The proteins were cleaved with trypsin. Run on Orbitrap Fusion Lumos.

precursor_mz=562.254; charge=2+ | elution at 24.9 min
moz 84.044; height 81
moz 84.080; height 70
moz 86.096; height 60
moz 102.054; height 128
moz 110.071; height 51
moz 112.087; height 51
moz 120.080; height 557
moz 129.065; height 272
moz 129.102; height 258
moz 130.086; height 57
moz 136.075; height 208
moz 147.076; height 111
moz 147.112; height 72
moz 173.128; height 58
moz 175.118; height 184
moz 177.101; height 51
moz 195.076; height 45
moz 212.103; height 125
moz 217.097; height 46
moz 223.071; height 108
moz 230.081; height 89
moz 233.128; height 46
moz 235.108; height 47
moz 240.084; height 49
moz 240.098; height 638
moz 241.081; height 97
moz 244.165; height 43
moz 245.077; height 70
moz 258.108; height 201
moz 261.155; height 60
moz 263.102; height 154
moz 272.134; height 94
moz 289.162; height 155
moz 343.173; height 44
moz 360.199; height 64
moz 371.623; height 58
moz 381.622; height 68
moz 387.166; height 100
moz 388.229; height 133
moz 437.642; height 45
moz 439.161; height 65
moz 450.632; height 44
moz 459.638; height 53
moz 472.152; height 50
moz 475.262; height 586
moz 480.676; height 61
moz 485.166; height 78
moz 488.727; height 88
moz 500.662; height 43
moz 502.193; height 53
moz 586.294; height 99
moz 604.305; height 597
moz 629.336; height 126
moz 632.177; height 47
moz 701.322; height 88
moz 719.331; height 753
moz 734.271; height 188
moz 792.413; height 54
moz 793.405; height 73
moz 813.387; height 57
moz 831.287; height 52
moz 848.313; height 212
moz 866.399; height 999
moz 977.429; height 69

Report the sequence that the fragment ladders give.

The neutral mass calculated from the precursor m/z 562.254 and charge 2+ is 1122.493 Da.

y series, read from the C-terminus, beginning at water plus a proton (19.018):
y1 175.118: +156.100 = R
y2 289.162: +114.044 = N
y3 388.229: +99.067 = V
y4 475.262: +87.033 = S
y5 604.305: +129.043 = E
y6 719.331: +115.026 = D
y7 866.399: +147.068 = F
The gap from the last y ion to the whole peptide (MH+) is 257.10, which corresponds to perhaps A + W, or C(+57.02) + P, or E + Q (order unknown)

Reading, N- to C-terminus: <gap 257.10>FDESVNR (unresolved stretches are given as masses).

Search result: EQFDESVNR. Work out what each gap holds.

257.10 Da is EQ, whose residues add up to 257.101.
Total: 1122.494 Da calculated, 1122.493 Da from the precursor.

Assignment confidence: very strong, 99%
Peak assignments:
866.399  y7
719.331  y6
240.098  b2-H2O
604.305  y5
475.262  y4
120.080  F immonium
258.108  b2
175.118  y1
289.162  y2
263.102  int. FD
388.229  y3
102.054  a1
387.166  b3-H2O
586.294  y5-H2O
241.081  b2-NH3
272.134  y2-NH3
488.727  y8-H2O 2+
701.322  y6-H2O
84.044  E-H2O immonium
245.077  int. DE
977.429  y8-NH3
502.193  b4-H2O
112.087  R-NH3 immonium
235.108  int. FD-CO